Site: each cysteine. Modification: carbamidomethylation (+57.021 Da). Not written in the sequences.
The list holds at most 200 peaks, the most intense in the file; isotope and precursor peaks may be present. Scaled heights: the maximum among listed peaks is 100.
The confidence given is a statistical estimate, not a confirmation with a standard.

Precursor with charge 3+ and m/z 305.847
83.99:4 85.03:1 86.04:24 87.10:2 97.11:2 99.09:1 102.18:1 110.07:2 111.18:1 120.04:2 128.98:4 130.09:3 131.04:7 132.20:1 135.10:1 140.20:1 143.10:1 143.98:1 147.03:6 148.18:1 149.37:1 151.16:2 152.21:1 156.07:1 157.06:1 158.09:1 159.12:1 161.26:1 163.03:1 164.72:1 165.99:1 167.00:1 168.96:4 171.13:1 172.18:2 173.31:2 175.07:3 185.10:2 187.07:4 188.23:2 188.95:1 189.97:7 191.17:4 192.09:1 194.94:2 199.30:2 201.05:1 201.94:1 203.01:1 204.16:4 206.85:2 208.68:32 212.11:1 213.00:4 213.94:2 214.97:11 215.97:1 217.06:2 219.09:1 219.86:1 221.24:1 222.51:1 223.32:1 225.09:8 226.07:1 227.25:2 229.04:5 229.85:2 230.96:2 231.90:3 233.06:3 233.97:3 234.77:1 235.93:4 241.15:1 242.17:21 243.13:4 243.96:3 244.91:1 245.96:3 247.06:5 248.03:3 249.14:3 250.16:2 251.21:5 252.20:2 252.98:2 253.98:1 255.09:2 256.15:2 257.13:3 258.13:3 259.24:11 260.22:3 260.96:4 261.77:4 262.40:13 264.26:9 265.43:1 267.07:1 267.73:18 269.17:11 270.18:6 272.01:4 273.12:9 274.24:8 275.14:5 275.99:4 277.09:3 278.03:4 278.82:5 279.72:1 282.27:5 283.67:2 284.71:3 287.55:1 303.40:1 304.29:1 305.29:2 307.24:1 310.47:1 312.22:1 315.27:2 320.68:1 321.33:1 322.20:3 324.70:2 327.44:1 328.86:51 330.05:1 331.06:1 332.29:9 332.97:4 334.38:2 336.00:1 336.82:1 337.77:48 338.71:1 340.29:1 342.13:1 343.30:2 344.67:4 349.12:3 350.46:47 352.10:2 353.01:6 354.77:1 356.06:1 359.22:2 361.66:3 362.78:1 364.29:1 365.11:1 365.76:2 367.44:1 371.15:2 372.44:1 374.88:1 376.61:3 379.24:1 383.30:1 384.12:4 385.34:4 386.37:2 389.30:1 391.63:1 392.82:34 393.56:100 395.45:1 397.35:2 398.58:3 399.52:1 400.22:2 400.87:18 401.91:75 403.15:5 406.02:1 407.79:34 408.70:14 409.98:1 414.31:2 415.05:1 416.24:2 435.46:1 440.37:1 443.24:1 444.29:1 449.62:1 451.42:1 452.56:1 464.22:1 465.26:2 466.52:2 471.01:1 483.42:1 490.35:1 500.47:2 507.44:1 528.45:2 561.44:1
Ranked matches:
1. EELQRLK (prob. 0.98)
PTMs: none; Chemical formula: C39H70N12O13; Calculated monoisotopic mass: 914.5185 Da; Explained intensity: 24%; Precursor neutral mass: 914.519 Da
Labelled peaks:
ion	m/z
y3(2+)	208.68
y4(2+)	273.12
y6(2+)	393.56
b2	259.24
b5(2+)	328.86
imm(L/I)	86.04

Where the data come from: Taxon: Homo sapiens. Sample conditions: strain: 38HK (HPV38 E6/E7-transformed keratinocytes); material: nuclear protein extract; extract: tandem affinity purification (IgG then calmodulin). Digestion: trypsin. The mass spectrometer used was LTQ Orbitrap Elite, with CID as the fragmentation method. Fragment m/z values are accurate only to about 0.5.